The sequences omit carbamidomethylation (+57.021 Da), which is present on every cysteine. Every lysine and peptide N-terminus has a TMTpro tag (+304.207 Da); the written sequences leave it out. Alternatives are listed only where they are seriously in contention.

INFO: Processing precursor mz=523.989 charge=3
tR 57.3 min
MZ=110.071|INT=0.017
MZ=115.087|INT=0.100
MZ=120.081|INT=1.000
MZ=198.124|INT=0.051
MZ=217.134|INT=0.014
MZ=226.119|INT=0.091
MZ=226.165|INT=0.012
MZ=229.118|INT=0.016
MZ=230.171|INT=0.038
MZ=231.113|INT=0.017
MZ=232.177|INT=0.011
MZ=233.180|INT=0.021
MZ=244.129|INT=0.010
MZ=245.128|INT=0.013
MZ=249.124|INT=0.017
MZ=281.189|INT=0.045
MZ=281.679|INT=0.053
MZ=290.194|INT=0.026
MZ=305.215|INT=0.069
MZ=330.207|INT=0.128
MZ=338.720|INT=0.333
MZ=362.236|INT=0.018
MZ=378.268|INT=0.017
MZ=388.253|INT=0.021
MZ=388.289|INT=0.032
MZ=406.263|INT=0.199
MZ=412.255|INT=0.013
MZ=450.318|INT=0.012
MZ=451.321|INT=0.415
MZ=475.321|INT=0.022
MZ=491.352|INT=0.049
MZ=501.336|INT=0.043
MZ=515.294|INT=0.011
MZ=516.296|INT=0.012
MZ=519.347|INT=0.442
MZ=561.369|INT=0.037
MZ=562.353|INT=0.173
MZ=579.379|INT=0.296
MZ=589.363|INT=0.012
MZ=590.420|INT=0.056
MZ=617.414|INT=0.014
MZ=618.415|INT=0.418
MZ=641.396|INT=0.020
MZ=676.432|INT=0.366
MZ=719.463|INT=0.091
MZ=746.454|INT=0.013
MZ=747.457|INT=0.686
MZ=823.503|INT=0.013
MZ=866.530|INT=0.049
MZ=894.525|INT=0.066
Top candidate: TLVEFPQK 0.99
Molecular formula: C61[13C]14H122N12[15N]4O19
Theoretical neutral mass: 1568.9423 Da
Share of listed intensity explained: 92%
Bond coverage: 7 of 7
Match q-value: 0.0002
Protein match: Isoform 2 of NADH dehydrogenase [ubiquinone] flavoprotein 3, mitochondrial (NDUFV3, P56181-2)
Location: 120-127
Residues whose order the peaks leave open: none
Labelled peaks: y1 +K at 451.32; y1++ at 226.17; y2 +Q at 579.38; y2++ at 290.19; y3 +P at 676.43; y3++ at 338.72; y4 +F at 823.50; y4++ at 412.26; b1 +T at 406.26; b2 +L at 519.35; b3 +V at 618.42; b4 +E at 747.46; b5 +F at 894.53; y2-H2O at 561.37; y2-NH3 at 562.35; y2-NH3++ at 281.68; y3-NH3++ at 330.21; b2-H2O at 501.34; a1 at 378.27; a2 at 491.35; a3 at 590.42; a4 at 719.46; a5 at 866.53; int(PQ-CO) at 198.12; int(FP-CO) at 217.13; int(PQ) at 226.12; int(VE) at 229.12; int(FP) at 245.13; immonium F at 120.08; tag ion at 305.22

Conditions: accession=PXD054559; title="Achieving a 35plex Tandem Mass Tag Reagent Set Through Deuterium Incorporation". The sample was taken from Homo sapiens. Conditions of this sample: material: cells. Cleaved with trypsin. How were the ions fragmented? By HCD.